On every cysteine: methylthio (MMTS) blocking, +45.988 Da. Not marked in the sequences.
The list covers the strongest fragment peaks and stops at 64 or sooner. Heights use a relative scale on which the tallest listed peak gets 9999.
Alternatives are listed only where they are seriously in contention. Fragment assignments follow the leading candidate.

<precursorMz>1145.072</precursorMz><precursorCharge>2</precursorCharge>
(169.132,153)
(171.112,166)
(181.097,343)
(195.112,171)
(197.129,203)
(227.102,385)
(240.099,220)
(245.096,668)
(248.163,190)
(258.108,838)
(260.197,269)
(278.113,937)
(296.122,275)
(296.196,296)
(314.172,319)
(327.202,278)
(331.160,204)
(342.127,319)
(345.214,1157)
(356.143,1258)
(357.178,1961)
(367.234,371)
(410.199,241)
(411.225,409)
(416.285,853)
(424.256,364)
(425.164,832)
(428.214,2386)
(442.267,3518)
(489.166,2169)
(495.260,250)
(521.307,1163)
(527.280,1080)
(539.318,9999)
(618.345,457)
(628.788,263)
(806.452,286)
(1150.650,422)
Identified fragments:
int. PV-CO: 169.132
int. VA: 171.112
b(2)-CH4SO: 181.097
int. PP: 195.112
int. PV: 197.129
int. EP: 227.102
b(2): 245.096
y(2): 248.163
b(3)-CH4SO: 296.122
int. PVV: 296.196
y(3)-H2O: 327.202
y(3): 345.214
int. PVVA: 367.234
y(4)-H2O: 424.256
y(4): 442.267
b(4): 489.166
y(5)-H2O: 521.307
y(5): 539.318
y(12): 1150.650
Possible sequences:
  M(+15.99)PDEPEEPVVAVSSPAVPPPTK | probable
PTMs: oxidation on M1
Chemical formula: C101H161N23O35S
Calculated monoisotopic mass: 2288.1246 Da

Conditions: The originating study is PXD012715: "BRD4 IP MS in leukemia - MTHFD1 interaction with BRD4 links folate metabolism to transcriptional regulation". Sample source (organism): Homo sapiens. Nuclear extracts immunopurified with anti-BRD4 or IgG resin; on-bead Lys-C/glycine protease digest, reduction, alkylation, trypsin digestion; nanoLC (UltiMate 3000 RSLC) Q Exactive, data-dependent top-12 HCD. Experimental condition: material: nuclear extract of leukemia cells; treatment: anti-BRD4 pull-down; extract: BRD4 immunopurification, on-bead digest. Digestion was done with trypsin. The instrument in this experiment was Q Exactive; ions were fragmented by HCD.